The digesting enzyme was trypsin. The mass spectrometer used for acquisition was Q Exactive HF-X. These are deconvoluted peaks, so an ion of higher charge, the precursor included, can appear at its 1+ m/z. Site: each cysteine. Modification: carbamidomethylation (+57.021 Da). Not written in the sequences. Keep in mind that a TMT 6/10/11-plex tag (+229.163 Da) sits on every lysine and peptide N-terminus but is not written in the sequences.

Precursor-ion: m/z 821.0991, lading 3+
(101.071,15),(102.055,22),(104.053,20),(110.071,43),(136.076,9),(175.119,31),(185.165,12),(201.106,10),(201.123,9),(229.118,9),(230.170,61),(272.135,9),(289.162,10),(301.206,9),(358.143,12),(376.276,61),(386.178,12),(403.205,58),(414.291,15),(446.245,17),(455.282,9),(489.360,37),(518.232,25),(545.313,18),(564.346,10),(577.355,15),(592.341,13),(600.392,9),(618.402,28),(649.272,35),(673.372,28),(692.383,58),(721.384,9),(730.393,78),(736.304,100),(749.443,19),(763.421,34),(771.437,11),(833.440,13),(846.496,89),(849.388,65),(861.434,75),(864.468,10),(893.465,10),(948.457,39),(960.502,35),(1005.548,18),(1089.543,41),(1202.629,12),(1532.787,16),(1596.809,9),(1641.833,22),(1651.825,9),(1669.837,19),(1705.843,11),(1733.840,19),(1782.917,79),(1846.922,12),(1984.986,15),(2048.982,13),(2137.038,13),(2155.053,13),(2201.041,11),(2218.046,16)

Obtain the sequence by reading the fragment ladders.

The neutral mass calculated from the precursor m/z 821.0991 and charge 3+ is 2460.275 Da.

y series, C-terminal residue first, counted from water plus a proton (19.018):
y1 376.276: +357.258 = K(+229.16)
y2 489.360: +113.084 = L/I
y3 618.402: +129.042 = E
y4 749.443: +131.041 = M
y5 846.496: +97.053 = P
From the end of the y ladder to the whole peptide (MH+): 1614.79 = a stretch that the mass alone does not identify

The b series goes from the N-terminus, and its starting value is a proton (1.007):
b2 446.245: +445.238 = maybe D + T, or E + S, after taking off the terminal +229.16; order not shown
b3 545.313: +99.068 = V
b4 673.372: +128.059 = Q
b5 730.393: +57.021 = G
b6 861.434: +131.041 = M
b7 960.502: +99.068 = V
b8 1089.543: +129.041 = E
b9 1202.629: +113.086 = L/I

Joining the ladders at b 1202.629 and y 846.496: 413.17 = a stretch that the mass alone does not identify

Combined: [gap 445.238]VQGMVEL[gap 413.17]PMELK. These steps give only the mass of each gap. Read L as L or I.

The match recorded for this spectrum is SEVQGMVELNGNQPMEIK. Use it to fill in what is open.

445.238 = (tmt)-SE (calculated 445.238)
413.17 = NGNQ (calculated 413.166)
Its calculated mass is 2460.276 Da, and the precursor gives 2460.275.

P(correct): 0.99
Peak identities: 101.071 is imm. Q | 102.055 is imm. E | 104.053 is imm. M | 230.170 is whole tag | 358.143 is int. PME | 376.276 is y1 | 446.245 is b2 | 489.360 is y2 | 545.313 is b3 | 600.392 is y3-H2O | 618.402 is y3 | 673.372 is b4 | 730.393 is b5 | 749.443 is y4 | 833.440 is a6 | 846.496 is y5 | 861.434 is b6 | 960.502 is b7 | 1089.543 is b8 | 1202.629 is b9